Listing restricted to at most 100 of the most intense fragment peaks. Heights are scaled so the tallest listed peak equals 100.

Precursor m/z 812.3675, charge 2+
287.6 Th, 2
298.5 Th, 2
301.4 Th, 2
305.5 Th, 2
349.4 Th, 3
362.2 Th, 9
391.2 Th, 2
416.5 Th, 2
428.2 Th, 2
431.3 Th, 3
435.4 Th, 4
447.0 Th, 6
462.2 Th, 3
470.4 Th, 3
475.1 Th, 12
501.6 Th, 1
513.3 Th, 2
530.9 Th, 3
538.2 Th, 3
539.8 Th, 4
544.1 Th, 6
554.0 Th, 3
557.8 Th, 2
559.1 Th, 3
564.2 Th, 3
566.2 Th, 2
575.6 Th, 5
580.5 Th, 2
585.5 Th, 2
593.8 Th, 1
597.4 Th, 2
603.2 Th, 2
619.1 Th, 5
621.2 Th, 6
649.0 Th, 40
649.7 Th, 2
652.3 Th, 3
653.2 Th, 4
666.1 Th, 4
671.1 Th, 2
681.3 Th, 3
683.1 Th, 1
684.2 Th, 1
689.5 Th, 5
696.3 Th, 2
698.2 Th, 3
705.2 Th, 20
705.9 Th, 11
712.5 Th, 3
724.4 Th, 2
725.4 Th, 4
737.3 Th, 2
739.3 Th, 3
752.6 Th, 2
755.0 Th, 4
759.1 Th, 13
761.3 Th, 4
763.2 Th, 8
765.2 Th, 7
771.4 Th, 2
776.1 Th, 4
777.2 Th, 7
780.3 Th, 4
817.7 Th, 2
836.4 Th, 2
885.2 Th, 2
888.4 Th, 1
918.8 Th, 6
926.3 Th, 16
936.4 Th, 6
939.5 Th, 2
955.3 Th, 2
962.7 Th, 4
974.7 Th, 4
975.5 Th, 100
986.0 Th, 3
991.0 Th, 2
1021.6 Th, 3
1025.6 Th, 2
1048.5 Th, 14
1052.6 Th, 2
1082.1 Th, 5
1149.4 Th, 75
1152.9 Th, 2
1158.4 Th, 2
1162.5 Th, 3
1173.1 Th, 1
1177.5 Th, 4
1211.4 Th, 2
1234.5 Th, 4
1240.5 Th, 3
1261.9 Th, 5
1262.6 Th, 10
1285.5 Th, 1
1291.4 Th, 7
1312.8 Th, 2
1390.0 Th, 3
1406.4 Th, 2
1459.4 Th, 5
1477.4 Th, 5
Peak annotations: 975.5 (y9); 1149.4 (y10); 649.0 (b5); 705.2 (y12^2); 475.1 (b4); 1262.6 (y11); 362.2 (b3); 763.2 (y7); 1291.4 (b11); 621.2 (a5); 1459.4 (b13-H2O); 1477.4 (b13); 462.2 (y4); 1162.5 (b10)
Proposed sequence: DVM(+15.99)IC(+71.04)PDTSLEDAK (0.90)
Theoretical neutral mass: 1622.7168 Da; Precursor error: +2.3 ppm; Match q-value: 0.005; Observed mass: 1622.720 Da; Order taken from the database: D1-V2, P6-D7, T8-L10, D12-A13

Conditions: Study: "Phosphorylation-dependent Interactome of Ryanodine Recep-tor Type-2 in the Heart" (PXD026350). Organism of origin: Mus musculus. Experimental condition: material: heart ventricle lysate. Proteins were digested with trypsin. Acquisition details: instrument LTQ Orbitrap Discovery, fragmentation CID. Low-resolution MS/MS; allow 0.5 m/z on fragment masses.